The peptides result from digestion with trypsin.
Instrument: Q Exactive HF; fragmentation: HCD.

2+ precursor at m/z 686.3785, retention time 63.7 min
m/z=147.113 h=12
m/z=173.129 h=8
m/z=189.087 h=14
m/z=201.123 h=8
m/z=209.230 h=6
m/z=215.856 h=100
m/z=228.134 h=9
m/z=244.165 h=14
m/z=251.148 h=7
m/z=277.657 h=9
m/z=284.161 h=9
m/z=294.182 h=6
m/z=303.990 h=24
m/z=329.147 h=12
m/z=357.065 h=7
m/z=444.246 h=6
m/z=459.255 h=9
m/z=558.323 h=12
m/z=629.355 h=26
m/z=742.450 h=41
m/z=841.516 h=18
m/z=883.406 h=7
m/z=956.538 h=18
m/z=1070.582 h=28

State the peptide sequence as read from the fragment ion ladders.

With m/z 686.3785 and charge 2+, the precursor has a neutral mass of 1370.742 Da.

Reading the y ions from the C-terminus, with water plus a proton (19.018) as the start:
y1 147.113: +128.095 = K
y2 244.165: +97.052 = P
y4 459.255: +215.090 = perhaps N + T, or Q + S (order unknown)
y5 558.323: +99.068 = V
y6 629.355: +71.032 = A
y7 742.450: +113.095 = L/I
y8 841.516: +99.066 = V
y9 956.538: +115.022 = D
y10 1070.582: +114.044 = N
Between the last y ion and the whole peptide (MH+): 301.17 = a gap, not read here

What the steps support is {301.17}NDVLAV{215.090}PK; they leave the rest open. L = Leu or Ile.

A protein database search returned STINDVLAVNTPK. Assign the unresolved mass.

- STI: calculated 301.164, observed 301.17
- NT: calculated 215.091, observed 215.090
Peptide mass: 1370.741 Da (calculated).

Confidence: 0.99
Fragment matches: y1 = 147.113 | y2 = 244.165 | y4 = 459.255 | y5 = 558.323 | y6 = 629.355 | y7 = 742.450 | y8 = 841.516 | y9 = 956.538 | y10 = 1070.582 | b2 = 189.087 | b3-18 = 284.161 | internal-IN = 228.134 | internal-NDV = 329.147